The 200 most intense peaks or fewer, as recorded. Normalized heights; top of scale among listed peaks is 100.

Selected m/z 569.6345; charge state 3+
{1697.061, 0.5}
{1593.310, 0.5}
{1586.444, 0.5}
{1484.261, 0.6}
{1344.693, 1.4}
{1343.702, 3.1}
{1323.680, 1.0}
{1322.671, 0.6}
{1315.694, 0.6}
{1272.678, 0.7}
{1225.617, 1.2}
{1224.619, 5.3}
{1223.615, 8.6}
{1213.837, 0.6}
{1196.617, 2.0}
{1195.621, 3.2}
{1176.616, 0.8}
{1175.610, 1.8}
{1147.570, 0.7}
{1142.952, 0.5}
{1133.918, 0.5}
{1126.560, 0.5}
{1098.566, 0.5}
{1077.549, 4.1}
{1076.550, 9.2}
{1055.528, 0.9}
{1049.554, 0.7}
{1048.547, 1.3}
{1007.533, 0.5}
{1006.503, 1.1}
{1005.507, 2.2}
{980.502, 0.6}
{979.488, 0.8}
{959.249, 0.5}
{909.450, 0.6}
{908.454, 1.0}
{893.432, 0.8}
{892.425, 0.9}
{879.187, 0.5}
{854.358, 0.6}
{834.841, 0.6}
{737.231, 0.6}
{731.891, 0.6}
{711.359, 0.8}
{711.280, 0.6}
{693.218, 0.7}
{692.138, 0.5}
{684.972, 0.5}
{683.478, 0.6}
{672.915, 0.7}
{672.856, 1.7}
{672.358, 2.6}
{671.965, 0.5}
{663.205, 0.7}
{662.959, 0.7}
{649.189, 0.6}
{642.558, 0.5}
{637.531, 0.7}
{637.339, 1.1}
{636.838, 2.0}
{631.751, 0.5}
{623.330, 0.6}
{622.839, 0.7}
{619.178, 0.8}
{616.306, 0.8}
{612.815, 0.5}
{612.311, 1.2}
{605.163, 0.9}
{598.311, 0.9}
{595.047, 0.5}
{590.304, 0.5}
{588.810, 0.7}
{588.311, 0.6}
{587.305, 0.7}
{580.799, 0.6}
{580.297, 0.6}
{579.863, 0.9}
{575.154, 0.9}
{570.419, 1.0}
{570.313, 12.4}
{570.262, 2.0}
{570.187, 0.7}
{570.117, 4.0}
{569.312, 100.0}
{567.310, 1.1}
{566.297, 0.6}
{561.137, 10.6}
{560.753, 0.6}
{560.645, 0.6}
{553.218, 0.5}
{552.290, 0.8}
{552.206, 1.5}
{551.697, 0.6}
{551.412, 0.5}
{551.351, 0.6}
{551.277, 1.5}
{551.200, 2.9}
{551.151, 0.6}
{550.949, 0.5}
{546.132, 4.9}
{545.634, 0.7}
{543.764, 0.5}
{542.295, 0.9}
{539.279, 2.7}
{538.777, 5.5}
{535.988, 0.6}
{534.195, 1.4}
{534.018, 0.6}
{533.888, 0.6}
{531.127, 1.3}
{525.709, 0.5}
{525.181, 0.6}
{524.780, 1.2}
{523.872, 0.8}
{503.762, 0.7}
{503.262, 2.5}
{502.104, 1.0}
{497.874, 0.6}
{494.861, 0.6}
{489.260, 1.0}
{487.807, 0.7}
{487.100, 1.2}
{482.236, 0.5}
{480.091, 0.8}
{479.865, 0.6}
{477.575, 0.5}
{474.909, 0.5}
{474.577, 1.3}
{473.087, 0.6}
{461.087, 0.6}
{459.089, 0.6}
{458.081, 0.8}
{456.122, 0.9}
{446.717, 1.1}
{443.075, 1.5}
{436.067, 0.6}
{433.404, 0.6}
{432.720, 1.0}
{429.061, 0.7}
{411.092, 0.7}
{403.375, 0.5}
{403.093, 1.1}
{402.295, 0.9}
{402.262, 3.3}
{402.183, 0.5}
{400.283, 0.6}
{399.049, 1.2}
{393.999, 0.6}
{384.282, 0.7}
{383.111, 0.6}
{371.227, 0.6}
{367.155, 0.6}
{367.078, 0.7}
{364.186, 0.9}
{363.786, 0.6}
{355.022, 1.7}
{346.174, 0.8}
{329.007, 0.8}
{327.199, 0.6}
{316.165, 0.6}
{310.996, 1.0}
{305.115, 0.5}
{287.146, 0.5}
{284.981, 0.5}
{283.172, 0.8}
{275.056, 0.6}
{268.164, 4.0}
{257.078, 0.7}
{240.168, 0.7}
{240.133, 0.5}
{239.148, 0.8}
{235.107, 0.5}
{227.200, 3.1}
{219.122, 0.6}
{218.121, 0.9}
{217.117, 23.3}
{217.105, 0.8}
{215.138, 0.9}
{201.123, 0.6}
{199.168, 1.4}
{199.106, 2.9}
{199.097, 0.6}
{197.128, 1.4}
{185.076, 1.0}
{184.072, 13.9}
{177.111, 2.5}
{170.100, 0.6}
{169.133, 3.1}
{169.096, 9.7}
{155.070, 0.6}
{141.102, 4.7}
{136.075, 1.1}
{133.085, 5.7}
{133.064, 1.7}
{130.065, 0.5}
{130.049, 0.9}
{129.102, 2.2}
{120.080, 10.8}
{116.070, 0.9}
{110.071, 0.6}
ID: APVPAFEGRSFLAFPT, probability 0.90
Molecular formula: C82H119N19O21
Calculated monoisotopic mass: 1705.8828 Da
Share of listed intensity explained: 19%
Bond coverage: 6 of 15
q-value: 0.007
Source protein: Agrin (AGRN, O00468)
Protein positions: 1372-1387
Order taken from the database: A1-P2, P4-F11, P15-T16
Matched peaks: 217.117 -> y2, 120.080 -> imm. F, 169.096 -> b2, 141.102 -> a2, 268.164 -> b3, 1343.702 -> b13, 199.106 -> y2-18, 672.358 -> b13^2+, 636.838 -> b12^2+, 672.856 -> b13^2+ isotope, 637.339 -> b12^2+ isotope, 908.454 -> b9-17, 489.260 -> y9-18^2+, 218.121 -> y2 isotope, 364.186 -> y3, 711.359 -> y13-18^2+, 346.174 -> y3-18, 1272.678 -> b12, 240.168 -> a3, 909.450 -> b9-17 isotope, 580.297 -> b11^2+, 580.799 -> b11^2+ isotope, 316.165 -> PAF internal, 170.100 -> b2 isotope

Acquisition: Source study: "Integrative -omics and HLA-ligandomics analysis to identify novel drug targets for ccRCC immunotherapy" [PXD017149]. Organism(s): Homo sapiens. Experimental condition: material: tumor tissue; clinical group: clear cell renal cell carcinoma; extract: HLA class II peptides (Tü39 and L243 immunoprecipitation). The samples were not digested with a protease. The spectra come from LTQ Orbitrap, and fragmentation was by HCD.